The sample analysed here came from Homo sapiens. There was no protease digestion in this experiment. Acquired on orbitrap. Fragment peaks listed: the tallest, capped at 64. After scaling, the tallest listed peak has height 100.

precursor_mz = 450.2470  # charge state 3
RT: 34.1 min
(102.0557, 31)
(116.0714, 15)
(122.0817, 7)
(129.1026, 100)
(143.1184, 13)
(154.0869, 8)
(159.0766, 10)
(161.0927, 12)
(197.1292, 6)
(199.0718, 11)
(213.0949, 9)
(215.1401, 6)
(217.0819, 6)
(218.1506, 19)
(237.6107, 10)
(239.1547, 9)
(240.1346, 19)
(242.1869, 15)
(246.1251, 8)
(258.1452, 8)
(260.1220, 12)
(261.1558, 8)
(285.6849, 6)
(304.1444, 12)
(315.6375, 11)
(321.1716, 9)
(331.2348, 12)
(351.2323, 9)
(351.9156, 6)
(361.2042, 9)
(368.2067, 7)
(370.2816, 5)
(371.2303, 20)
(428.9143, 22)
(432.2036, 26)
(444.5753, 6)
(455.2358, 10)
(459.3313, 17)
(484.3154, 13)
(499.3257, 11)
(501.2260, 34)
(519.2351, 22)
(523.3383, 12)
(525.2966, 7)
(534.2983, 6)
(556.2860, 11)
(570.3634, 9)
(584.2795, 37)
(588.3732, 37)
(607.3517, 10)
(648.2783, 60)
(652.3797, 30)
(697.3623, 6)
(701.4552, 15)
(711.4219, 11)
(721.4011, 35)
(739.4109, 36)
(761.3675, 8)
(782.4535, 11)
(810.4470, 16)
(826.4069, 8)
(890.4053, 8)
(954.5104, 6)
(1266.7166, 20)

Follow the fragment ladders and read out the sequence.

Neutral mass 1347.719 Da (precursor m/z 450.2470, 3+).

The y series is read from the C-terminus and starts from water plus a proton (19.018):
y2 218.1506: +199.1328 = a gap that may be A + K (this step gives no order)
y3 331.2348: +113.0842 = L/I
y4 459.3313: +128.0965 = K
y5 588.3732: +129.0419 = E
y6 701.4552: +113.0820 = L/I
From the last y ion up to MH+: 647.27 = residues left unassigned

b series | from N-terminus | start H+ (1.007):
b2 304.1444: +303.1371 = a gap that may be M(+15.99) + R (this step gives no order)
b3 432.2036: +128.0592 = Q
b4 519.2351: +87.0315 = S
b5 648.2783: +129.0432 = E
b6 761.3675: +113.0892 = L/I
b7 890.4053: +129.0378 = E

Combined: {303.1371}QSELEKL{199.1328}. These steps give only the mass of each gap. Each L may be isoleucine.

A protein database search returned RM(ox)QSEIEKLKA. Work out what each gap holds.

Gap 303.1371 -> RM(ox) (303.137)
Gap 199.1328 -> KA (199.132)
The peptide's calculated mass is 1347.718 Da.

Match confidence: 99%
Fragment assignments: 218.1506 -> y(2), 331.2348 -> y(3), 459.3313 -> y(4), 588.3732 -> y(5), 701.4552 -> y(6), 351.2323 -> y(6)^2+, 304.1444 -> b(2), 432.2036 -> b(3), 519.2351 -> b(4), 260.1220 -> b(4)^2+, 648.2783 -> b(5), 761.3675 -> b(6), 890.4053 -> b(7), 570.3634 -> y(5)-H2O, 285.6849 -> y(5)-H2O^2+, 368.2067 -> b(3)-CH4SO, 455.2358 -> b(4)-CH4SO, 501.2260 -> b(4)-H2O, 584.2795 -> b(5)-CH4SO, 315.6375 -> b(5)-H2O^2+, 697.3623 -> b(6)-CH4SO, 826.4069 -> b(7)-CH4SO, 428.9143 -> parent-CH4SO^3+, 444.5753 -> parent-NH3^3+, 370.2816 -> internal KLK, 371.2303 -> internal IEK, 484.3154 -> internal IEKL, 499.3257 -> internal EKLK, 102.0557 -> imm. E